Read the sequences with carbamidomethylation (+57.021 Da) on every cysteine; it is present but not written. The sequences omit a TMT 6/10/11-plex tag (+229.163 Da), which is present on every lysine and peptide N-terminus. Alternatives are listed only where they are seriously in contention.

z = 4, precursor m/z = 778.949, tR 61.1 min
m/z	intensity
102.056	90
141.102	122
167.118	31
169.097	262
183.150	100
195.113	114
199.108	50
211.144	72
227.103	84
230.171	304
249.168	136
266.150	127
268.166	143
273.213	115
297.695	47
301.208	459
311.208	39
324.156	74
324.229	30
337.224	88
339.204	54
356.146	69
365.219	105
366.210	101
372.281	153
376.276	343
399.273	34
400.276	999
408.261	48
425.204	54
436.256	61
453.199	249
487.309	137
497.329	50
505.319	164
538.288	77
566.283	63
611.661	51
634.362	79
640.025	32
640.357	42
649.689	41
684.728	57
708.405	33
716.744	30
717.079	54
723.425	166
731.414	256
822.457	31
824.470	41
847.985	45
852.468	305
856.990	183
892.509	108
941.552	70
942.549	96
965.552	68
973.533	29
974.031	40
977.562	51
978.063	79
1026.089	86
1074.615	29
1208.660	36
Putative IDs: no confident match
Neutral mass: 3111.767 Da

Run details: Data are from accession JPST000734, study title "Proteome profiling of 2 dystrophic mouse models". The sample was prepared from Mus musculus. The proteins were cleaved with trypsin. Acquisition: HCD on Q Exactive.